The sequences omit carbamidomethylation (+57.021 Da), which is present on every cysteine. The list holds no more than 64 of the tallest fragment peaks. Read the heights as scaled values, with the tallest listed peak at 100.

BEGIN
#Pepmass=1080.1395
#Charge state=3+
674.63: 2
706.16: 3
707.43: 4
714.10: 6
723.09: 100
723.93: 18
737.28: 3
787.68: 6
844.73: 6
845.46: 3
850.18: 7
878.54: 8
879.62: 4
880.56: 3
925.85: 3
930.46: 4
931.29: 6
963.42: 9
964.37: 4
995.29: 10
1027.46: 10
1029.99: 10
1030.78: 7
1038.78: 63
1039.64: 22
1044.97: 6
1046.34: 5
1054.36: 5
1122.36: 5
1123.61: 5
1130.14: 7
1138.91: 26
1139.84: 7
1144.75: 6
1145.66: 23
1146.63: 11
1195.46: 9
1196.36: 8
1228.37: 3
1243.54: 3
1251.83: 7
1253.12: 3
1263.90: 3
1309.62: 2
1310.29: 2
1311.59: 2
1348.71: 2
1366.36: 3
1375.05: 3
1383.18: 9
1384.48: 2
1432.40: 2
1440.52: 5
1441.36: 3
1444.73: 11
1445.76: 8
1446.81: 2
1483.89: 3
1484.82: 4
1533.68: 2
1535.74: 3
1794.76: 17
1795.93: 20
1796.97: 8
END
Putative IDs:
  [Carbamyl]-DNSDFDLLTVSETANEPPQDEGNSFNSPR, moderate, 70%
Assignments: 707.43 -> y6, 878.54 -> y8, 1122.36 -> y10, 1444.73 -> y13, 723.09 -> y13++, 930.46 -> y17++, 1038.78 -> y19++, 1138.91 -> y21++, 1195.46 -> y22++, 1251.83 -> y23++, 737.28 -> b6, 963.42 -> b8, 1794.76 -> b16, 1310.29 -> b24++, 1145.66 -> b10-H2O, 1533.68 -> b14-H2O, 995.29 -> y18++ or b18++, 879.62 -> y8 M+1, 964.37 -> b8 M+1, 1146.63 -> b10-H2O M+1, 1445.76 -> y13 M+1, 1795.93 -> b16 M+1

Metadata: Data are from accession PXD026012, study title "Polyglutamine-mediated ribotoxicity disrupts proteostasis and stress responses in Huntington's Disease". Organisms in this study: Homo sapiens and Mus musculus. Conditions of this sample: method: CID, ion trap MS/MS peak list (MaxQuant). The proteins were cleaved with trypsin. Fragment tolerance: 0.5 m/z.